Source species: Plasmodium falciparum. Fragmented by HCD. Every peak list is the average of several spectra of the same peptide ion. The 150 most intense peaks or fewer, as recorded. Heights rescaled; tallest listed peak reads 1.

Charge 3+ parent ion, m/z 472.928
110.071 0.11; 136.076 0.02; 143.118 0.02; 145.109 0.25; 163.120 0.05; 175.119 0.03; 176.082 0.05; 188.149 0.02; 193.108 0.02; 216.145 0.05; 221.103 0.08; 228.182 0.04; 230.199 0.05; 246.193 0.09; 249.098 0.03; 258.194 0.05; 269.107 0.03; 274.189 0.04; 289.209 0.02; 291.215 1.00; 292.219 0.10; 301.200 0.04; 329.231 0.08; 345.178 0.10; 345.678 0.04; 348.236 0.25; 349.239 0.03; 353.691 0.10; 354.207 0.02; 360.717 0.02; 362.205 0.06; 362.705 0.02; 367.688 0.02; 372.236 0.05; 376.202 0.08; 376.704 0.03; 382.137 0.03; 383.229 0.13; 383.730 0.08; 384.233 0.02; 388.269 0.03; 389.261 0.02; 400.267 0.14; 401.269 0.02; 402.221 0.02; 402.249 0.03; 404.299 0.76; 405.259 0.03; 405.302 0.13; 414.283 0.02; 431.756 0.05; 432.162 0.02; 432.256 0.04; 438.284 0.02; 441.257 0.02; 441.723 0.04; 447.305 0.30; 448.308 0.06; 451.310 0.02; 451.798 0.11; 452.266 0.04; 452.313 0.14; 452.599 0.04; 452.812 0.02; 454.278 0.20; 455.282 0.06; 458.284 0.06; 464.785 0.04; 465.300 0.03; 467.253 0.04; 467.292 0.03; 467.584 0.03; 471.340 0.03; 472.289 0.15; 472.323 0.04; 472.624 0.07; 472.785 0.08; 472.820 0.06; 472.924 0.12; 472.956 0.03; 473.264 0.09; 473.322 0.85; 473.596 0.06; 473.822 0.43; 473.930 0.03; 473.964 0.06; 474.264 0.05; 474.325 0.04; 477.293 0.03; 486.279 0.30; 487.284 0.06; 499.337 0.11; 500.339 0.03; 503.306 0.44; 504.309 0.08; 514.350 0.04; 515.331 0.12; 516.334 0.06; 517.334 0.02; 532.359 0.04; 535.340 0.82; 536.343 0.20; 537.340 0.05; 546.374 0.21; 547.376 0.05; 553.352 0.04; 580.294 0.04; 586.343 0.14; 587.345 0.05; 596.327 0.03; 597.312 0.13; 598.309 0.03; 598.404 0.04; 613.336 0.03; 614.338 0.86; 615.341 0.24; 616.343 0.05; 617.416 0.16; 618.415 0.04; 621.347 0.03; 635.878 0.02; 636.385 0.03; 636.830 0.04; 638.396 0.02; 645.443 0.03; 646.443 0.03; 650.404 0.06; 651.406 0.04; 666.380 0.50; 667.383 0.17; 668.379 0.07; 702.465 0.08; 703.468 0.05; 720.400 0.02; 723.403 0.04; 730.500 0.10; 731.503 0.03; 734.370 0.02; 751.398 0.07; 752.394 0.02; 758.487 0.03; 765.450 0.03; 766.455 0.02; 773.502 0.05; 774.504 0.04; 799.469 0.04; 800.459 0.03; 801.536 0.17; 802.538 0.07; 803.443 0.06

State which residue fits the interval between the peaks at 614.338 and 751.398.
Measured gap 137.060 versus residue mass 137.059: a match to histidine (H).

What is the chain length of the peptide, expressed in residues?
The peptide has 9 residues.

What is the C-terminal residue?
The residue is lysine (K).

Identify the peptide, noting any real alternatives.
[iTRAQ4plex]-INNQHMMIK[iTRAQ4plex] [0.99]

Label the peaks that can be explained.
291.215,y1
614.338,b4
535.340,y3
404.299,y2
666.380,y4
486.279,b3
145.109,cleaved tag
615.341,b4 isotope
536.343,y3 isotope
667.383,y4 isotope
586.343,a4
405.302,y2 isotope
597.312,b4-NH3
472.924,precursor+++
110.071,imm(H)
292.219,y1 isotope
473.264,precursor+++ isotope
376.202,b5++
668.379,y4 2nd isotope
751.398,b5
473.596,precursor+++ 2nd isotope
487.284,b3 isotope
803.443,y5
458.284,a3
258.194,b1
537.340,y3 2nd isotope
616.343,b4 2nd isotope
372.236,b2
230.199,a1
587.345,a4 isotope
441.723,b6++
467.253,precursor-NH3+++
580.294,y8++
274.189,y1-NH3
723.403,a5
473.930,precursor+++ 3rd isotope
598.309,b4-NH3 isotope
376.704,b5++ isotope
467.584,precursor-NH3+++ isotope
269.107,HM internal
596.327,b4-H2O
734.370,b5-NH3
402.221,y5++
367.688,b5-NH3++
752.394,b5 isotope
517.334,y3-H2O